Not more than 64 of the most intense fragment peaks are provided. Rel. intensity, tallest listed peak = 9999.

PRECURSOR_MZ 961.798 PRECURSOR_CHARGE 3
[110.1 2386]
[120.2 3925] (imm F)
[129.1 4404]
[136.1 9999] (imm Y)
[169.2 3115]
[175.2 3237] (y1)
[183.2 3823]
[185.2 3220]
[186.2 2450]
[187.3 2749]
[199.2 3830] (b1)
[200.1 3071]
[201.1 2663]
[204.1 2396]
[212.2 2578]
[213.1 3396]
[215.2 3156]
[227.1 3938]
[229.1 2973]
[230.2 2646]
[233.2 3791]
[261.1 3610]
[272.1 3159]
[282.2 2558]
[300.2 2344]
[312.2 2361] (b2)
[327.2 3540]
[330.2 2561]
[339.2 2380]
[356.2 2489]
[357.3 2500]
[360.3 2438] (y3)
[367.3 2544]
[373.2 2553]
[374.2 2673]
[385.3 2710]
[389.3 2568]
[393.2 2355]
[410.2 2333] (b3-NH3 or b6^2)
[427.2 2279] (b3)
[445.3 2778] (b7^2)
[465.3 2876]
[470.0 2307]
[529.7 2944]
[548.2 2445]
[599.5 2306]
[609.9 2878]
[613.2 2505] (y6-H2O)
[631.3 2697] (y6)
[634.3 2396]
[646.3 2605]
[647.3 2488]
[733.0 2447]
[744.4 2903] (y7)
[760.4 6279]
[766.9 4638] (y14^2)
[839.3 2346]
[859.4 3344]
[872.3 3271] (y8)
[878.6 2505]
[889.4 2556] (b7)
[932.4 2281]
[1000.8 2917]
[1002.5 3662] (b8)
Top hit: [+42.0106]-RLDEVYALYADPDADFDKLAAEQGR
Est. probability: 0.75
Not ruled out: none found
Precursor neutral mass: 2882.372 Da

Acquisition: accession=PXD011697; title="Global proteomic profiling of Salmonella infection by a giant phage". The sample is from Salmonella phage SPN3US. The sample: material: cells; medium: M9CA medium with glucose. Digestion enzyme: trypsin. Measurements were performed with Orbitrap Fusion Lumos as the instrument. Fragment tolerance: 0.5 m/z.